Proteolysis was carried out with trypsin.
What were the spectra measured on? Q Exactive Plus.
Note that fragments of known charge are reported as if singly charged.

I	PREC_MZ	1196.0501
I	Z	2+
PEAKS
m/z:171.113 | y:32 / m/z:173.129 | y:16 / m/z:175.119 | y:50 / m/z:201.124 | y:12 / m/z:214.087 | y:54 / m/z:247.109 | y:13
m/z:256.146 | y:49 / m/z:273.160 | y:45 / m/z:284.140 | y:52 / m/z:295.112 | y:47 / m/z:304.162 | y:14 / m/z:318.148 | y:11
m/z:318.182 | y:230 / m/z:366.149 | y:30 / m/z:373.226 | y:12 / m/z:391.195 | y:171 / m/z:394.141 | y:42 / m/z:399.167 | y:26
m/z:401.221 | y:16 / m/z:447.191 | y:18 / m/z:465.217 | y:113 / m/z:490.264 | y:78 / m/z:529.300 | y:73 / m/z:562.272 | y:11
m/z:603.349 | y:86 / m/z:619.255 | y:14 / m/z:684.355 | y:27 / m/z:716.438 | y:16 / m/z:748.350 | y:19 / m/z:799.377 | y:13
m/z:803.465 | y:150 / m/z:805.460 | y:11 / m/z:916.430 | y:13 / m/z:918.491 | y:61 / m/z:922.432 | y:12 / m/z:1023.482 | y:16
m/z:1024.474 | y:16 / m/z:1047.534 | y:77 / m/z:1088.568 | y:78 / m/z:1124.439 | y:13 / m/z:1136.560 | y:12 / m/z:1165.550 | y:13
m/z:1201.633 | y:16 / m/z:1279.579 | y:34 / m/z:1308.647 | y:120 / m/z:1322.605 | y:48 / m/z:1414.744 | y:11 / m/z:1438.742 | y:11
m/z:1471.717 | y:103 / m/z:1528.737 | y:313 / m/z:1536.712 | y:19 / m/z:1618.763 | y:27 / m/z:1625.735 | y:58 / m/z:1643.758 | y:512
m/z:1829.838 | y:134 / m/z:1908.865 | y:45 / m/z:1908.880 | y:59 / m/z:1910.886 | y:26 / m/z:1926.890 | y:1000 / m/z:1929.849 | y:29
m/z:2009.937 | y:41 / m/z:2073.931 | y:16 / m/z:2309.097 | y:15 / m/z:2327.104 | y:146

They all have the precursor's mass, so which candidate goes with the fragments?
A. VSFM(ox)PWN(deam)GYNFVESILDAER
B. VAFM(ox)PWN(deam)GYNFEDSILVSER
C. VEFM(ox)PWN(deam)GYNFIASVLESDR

Answer B: VAFM(ox)PWN(deam)GYNFEDSILVSER. In terms of matched b and y ions, the counts are 3 for A, 21 for B and 1 for C.

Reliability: 0.99
Marked peaks: 171.113 b2 | 173.129 internal SI-CO | 175.119 y1 | 201.124 internal SI | 256.146 internal PW-CO | 284.140 internal PW | 295.112 internal FM(ox) | 304.162 y2 | 318.182 b3 | 366.149 internal AFM(ox) | 391.195 y3 | 399.167 internal PWN(deam) | 401.221 b4-CH4SO | 465.217 b4 | 490.264 y4 | 562.272 b5 | 603.349 y5 | 619.255 internal PWN(deam)GY | 684.355 b6-CH4SO | 716.438 y6 | 748.350 b6 | 799.377 b7-CH4SO | 803.465 y7 | 918.491 y8 | 1047.534 y9 | 1308.647 y11 | 1471.717 y12 | 1528.737 y13 | 1625.735 y14-H2O | 1643.758 y14 | 1829.838 y15 | 1908.880 y16-H2O | 1926.890 y16 | 2009.937 y17-CH4SO | 2073.931 y17